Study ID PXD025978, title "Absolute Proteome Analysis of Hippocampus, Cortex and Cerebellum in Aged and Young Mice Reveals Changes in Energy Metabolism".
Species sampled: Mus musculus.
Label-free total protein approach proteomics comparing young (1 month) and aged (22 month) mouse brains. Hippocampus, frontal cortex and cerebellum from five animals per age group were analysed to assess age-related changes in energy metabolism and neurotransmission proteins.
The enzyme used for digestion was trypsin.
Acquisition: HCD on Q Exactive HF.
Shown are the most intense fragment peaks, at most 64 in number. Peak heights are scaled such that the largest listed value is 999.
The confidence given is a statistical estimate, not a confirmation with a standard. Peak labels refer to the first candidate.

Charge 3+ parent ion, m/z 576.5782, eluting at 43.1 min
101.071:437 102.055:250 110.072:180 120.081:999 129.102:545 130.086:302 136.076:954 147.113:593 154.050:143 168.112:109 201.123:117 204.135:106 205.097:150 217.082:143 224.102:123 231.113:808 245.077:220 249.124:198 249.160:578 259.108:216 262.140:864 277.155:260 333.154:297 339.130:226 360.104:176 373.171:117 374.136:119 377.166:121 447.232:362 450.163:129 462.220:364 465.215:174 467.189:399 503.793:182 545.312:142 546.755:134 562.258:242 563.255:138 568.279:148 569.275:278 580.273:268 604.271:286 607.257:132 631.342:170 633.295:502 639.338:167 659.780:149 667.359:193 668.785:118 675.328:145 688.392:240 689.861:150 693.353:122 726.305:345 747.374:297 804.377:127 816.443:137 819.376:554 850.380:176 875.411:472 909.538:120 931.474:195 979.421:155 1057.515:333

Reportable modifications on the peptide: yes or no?
Yes. Reportable: deamidation on N12.

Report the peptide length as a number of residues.
14 residues long.

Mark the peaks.
a1 102.055
Imm-F 120.081
y1-H2O 129.102
y1-NH3 130.086
y1 147.113
a2 249.124
b2-H2O 259.108
y2 262.140
int(DED) 360.104
int(EDK) 373.171
b3-H2O 374.136
y3 377.166
y9++ 546.755
y10++ 604.271
y5 607.257
y11-H2O++ 659.780
y11++ 668.785
y12++ 726.305
y7 850.380
y8 979.421

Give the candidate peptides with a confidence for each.
EFDEDLEDKTEN[+0.9840]DK
ID confidence: firm, 99%

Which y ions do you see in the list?
y1, y2, y3, y5, y7, y8, y9, y10, y11 and y12.

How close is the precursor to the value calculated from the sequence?
The expected m/z is 576.5759, making the error +4.1 ppm.

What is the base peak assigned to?
The ion Imm-F accounts for m/z 120.081: the immonium ion of phenylalanine.